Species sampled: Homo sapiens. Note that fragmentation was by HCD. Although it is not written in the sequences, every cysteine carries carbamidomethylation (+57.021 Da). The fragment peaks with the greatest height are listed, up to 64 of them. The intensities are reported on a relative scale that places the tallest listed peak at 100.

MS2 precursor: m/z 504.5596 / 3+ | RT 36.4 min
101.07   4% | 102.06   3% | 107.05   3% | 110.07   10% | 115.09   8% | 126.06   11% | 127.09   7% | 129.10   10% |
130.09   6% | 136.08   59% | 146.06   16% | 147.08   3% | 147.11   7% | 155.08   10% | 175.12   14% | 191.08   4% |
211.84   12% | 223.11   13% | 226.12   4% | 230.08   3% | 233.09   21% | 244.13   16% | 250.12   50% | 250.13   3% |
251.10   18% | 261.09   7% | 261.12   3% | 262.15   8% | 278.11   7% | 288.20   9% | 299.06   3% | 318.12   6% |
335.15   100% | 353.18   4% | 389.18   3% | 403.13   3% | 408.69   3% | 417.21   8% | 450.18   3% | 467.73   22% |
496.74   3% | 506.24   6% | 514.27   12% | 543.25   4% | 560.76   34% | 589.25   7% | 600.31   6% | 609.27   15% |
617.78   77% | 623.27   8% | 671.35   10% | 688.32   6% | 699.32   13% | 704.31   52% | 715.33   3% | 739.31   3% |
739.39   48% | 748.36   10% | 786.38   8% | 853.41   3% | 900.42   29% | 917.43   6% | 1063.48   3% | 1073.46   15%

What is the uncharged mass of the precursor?
1510.657 Da, from (m/z − 1.00728) × 3.

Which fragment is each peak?
  175.12 y1
  335.15 y2
  450.18 y3
  353.18 y5++
  417.21 y6++
  467.73 y7++
  560.76 y9++
  617.78 y10++
  699.32 y11++
  278.11 b2
  318.12 y2-NH3
  589.25 y4-NH3
  688.32 y5-NH3
  408.69 y6-NH3++
  917.43 y7-NH3
  609.27 y10-NH3++
  261.09 b2-NH3
  250.12 a2
  230.08 int ND
  101.07 immonium Q
  136.08 immonium Y

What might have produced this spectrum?
NYNDATQVRDCR (0.99)

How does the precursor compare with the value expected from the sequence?
The calculated m/z comes out at 504.5600, for an error of -0.9 ppm.

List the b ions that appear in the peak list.
b2.